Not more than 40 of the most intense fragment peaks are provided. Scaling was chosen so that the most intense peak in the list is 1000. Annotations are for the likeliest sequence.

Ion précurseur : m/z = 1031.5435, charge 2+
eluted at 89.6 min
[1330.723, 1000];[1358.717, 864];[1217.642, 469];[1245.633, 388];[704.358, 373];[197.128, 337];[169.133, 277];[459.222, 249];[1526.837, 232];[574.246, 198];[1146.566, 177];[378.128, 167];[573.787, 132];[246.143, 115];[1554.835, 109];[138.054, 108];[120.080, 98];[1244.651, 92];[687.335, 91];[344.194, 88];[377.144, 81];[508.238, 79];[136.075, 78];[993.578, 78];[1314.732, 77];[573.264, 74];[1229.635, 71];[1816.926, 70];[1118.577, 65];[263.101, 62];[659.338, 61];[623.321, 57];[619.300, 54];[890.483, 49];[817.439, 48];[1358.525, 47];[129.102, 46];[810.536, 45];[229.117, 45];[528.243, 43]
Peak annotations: [(246.143, "y2 +NL"), (508.238, "y4 +FD"), (704.358, "y6 +PV"), (817.439, "y7 +L"), (619.300, "b5"), (1146.566, "b10"), (573.787, "b10 2+"), (1245.633, "b11 +V"), (623.321, "b11 2+"), (1358.717, "b12 +L"), (1554.835, "b14 +PV"), (1816.926, "b16 +FD"), (229.117, "y2-NH3"), (687.335, "y6-NH3"), (1118.577, "a10"), (1217.642, "a11"), (1330.723, "a12"), (1526.837, "a14"), (169.133, "int PV-CO"), (197.128, "int PV"), (263.101, "int FD"), (344.194, "int PVF"), (377.144, "int FDN"), (459.222, "int PVFD"), (573.264, "int PVFDN"), (120.080, "immonium F"), (136.075, "immonium Y")]
Ranked matches:
- MAYPRISVNNVLPVFDNL [probable]
Calculated monoisotopic mass: 2061.0717 Da
Error: +0.3 ppm
Bond coverage: 6 of 17
Source protein: Cathepsin D (CTSD, P07339)
Organism: Homo sapiens
Precursor neutral mass: 2061.072 Da
Order not shown by the fragments: M1-R5, I6-N10, P13-V14, F15-D16, N17-L18

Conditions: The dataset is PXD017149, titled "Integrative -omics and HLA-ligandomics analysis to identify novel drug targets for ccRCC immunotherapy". Species: Homo sapiens. HLA class I (W6/32) and class II (Tü39, L243) peptide complexes immunoaffinity purified from tissue; peptides analysed by reversed-phase nanoLC-MS/MS on LTQ Orbitrap, five technical replicates per sample; Proteome Discoverer search, unspecific cleavage, 5% FDR. Experimental condition: material: tumor tissue; clinical group: clear cell renal cell carcinoma; extract: HLA class II peptides (Tü39 and L243 immunoprecipitation). The workflow contained no protease digestion step. Recorded with HCD fragmentation (instrument: LTQ Orbitrap).